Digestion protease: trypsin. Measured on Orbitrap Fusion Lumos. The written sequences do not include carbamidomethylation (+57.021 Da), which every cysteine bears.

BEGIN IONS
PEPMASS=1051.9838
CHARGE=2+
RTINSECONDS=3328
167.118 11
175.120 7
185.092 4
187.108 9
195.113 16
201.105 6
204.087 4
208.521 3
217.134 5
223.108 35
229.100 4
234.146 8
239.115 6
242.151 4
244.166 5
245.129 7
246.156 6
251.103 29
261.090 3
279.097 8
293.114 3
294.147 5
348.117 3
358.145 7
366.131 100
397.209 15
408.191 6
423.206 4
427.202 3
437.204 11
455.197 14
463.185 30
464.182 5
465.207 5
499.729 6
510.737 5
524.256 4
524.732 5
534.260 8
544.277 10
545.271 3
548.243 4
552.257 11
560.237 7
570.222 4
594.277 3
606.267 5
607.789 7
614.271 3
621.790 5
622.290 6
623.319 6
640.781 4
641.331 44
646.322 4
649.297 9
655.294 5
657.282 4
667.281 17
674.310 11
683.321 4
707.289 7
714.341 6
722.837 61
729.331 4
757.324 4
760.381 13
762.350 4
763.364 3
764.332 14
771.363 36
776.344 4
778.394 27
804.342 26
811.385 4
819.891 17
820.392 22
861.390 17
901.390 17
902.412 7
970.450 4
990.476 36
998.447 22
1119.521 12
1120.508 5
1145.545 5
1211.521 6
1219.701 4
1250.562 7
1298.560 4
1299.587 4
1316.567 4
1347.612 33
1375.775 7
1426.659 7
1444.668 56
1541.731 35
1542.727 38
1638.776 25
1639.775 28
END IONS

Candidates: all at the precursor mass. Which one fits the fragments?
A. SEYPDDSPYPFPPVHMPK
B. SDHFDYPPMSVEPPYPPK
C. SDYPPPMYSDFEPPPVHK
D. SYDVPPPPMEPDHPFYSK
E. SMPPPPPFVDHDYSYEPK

Best fit: D
Matches among the b and y ions: 1 for A, 1 for B, 4 for C, 19 for D and 2 for E.

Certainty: 99%
Identified fragments:
mz,ion
234.146,y2 +SK
397.209,y3 +Y
544.277,y4 +F
641.331,y5 +P
778.394,y6 +H
990.476,y8 +PD
1119.521,y9 +E
1250.562,y10 +M
1347.612,y11 +P
674.310,y11^2+
1444.668,y12 +P
722.837,y12^2+
1541.731,y13 +P
771.363,y13^2+
1638.776,y14 +P
819.891,y14^2+
251.103,b2 +SY
366.131,b3 +D
465.207,b4 +V
623.319,y5-18
760.381,y6-18
1426.659,y12-18
762.350,y13-18^2+
811.385,y14-17^2+
348.117,b3-18
223.108,a2
437.204,a4
167.118,internal PP-28
195.113,internal PP
217.134,internal PF-28
245.129,internal PF
261.090,internal ME
279.097,internal YD
358.145,internal PME
423.206,internal PPPM
455.197,internal PPME
570.222,internal PMEPD
667.281,internal PPMEPD
707.289,internal PMEPDH
820.392,y14^2+ M+1
1542.727,y13 M+1
1639.775,y14 M+1